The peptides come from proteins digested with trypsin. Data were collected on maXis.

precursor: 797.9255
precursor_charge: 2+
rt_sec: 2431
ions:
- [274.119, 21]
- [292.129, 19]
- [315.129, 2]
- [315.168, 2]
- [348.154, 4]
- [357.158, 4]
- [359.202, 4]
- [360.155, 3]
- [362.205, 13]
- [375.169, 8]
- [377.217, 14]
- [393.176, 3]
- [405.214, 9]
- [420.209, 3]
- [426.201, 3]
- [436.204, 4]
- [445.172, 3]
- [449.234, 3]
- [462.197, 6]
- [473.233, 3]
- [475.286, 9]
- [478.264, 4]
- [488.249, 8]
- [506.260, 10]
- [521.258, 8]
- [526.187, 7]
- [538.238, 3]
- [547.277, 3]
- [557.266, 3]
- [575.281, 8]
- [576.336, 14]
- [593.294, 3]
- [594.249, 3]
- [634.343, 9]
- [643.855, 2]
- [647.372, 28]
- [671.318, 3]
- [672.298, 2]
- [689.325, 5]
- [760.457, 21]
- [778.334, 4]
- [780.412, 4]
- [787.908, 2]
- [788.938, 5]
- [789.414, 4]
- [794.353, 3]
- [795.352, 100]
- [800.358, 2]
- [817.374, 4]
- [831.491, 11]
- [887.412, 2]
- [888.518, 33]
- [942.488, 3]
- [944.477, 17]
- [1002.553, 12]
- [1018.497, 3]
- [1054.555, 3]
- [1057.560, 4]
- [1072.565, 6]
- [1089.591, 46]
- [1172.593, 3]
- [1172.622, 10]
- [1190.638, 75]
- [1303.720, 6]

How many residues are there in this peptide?
17 residues.

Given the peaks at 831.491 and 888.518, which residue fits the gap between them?
gap=57.027; residue=glycine (G); residue mass=57.021

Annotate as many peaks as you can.
274.119: b3-H2O+
292.129: b3+
360.155: internal-TSNG
362.205: y4+
377.217: a4+
405.214: b4+
475.286: y5+
478.264: a5+
488.249: b5-H2O+
506.260: b5+
575.281: b6-H2O+
576.336: y6+
593.294: b6+
643.855: y14-NH3++
647.372: y7+
689.325: b7-H2O+
760.457: y8+
789.414: precursor-NH3++
831.491: y9+
888.518: y10+
1002.553: y11+
1072.565: y12-NH3+
1089.591: y12+
1172.622: y13-H2O+
1190.638: y13+
1303.720: y14+

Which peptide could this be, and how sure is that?
1) GSFITSNGALATLSGAK (almost certain)

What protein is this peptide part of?
Phosphoenolpyruvate carboxykinase (ATP) 1 (PCK1, Q9T074), residues 170 to 186; number of other genes with the same peptide: 4.